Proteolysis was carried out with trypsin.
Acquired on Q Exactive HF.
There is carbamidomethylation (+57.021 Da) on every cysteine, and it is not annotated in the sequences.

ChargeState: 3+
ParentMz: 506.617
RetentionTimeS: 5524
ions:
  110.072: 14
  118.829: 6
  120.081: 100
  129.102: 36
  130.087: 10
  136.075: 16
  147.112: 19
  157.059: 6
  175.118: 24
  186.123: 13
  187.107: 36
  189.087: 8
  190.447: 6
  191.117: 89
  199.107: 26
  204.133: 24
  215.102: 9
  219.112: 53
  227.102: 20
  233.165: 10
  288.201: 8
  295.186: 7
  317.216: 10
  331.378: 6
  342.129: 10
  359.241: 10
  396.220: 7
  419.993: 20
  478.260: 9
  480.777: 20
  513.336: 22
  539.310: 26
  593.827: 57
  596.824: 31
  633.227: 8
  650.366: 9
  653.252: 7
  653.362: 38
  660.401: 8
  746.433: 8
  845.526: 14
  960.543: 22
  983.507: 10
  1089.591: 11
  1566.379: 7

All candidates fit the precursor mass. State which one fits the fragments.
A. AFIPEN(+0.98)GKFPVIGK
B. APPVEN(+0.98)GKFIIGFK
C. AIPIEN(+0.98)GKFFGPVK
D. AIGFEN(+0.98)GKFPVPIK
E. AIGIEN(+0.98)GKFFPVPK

Candidate A, AFIPEN(+0.98)GKFPVIGK. Match counts for b and y ions: 12 for A, 1 for B, 1 for C, 1 for D and 1 for E.

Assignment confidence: very high
Ions assigned:
120.081 imm(F)
129.102 y1-H2O
130.087 y1-NH3
147.112 y1
186.123 y2-H2O
187.107 y2-NH3
191.117 a2
199.107 internal-PE-CO
204.133 y2
219.112 b2
227.102 internal-PE
317.216 y3
342.129 internal-PEN(+0.98)
396.220 y11+++
480.777 y9++
513.336 y5
593.827 y11++
650.366 y12++
660.401 y6
845.526 y8
960.543 y9
1089.591 y10